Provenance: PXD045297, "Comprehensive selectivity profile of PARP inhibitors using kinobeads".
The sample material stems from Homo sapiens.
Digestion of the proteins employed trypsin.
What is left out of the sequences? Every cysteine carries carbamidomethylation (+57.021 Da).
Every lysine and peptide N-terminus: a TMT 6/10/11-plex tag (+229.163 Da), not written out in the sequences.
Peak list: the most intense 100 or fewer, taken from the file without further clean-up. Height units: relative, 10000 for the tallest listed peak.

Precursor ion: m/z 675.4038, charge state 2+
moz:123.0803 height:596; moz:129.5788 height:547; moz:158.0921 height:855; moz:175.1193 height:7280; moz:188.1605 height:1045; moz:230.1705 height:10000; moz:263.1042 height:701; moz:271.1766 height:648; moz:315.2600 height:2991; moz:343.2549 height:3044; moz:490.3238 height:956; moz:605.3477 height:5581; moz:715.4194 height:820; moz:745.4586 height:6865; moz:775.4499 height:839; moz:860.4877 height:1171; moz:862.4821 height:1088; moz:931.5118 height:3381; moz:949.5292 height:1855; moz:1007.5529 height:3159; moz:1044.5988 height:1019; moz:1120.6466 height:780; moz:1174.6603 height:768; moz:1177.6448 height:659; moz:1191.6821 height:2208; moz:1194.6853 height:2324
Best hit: LFDAVSSLIR (0.99)
Chemical formula: C59[13C]4H105N14[15N]O17
Precursor error: +1.0 ppm
Share of listed intensity explained: 84%
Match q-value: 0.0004
Source protein: 5'-AMP-activated protein kinase subunit gamma-1 (PRKAG1, P54619)
Location: 138-147
Observed mass: 1348.793 Da
Order not fixed by the main ion series: A4-V5
Fragment matches: y1-17 = 158.0921; y1 = 175.1193; cleaved tag = 230.1705; int. FD = 263.1042; y2-17 = 271.1766; a1 = 315.2600; b1 = 343.2549; b2 = 490.3238; b3 = 605.3477; y7 = 745.4586; b5 = 775.4499; y8 = 860.4877; b6 = 862.4821; b7-18 = 931.5118; b7 = 949.5292; y9 = 1007.5529; b8-18 = 1044.5988